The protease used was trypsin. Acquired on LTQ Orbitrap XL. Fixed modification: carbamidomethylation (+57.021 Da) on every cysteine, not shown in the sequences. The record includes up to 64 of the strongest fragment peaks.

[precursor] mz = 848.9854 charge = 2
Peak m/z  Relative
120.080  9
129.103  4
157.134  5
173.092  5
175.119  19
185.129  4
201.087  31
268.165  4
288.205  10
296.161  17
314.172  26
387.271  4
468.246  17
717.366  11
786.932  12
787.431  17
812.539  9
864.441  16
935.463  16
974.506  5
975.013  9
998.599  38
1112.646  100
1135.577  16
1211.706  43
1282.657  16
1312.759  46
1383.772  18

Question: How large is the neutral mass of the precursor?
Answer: First m/z − 1.00728, then × 2: 1695.956 Da.

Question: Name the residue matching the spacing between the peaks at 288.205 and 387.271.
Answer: The observed gap, 99.066, agrees with the residue mass of valine (V), 99.068.

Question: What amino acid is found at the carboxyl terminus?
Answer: R = arginine.

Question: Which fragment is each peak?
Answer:
y1	175.119
y2	288.205
y3	387.271
y7	812.539
y9	998.599
y10	1112.646
y11	1211.706
y12	1312.759
b2	201.087
b3	314.172
b3-H2O	296.161
b5-H2O	468.246
a2	173.092
internal AL-CO	157.134
internal AL	185.129

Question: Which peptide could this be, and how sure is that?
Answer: EALATVNGELQALVLR
ID confidence: secure
Other candidates: none

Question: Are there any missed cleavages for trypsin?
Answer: No site was missed.

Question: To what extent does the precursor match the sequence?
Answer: theoretical_mz=848.9832; error=+2.5 ppm.

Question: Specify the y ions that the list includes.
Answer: y1, y2, y3, y7, y9, y10, y11 and y12.

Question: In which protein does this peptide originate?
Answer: phosphoenolpyruvate--protein phosphotransferase (fruB, Q88PQ5), residues 440 to 455.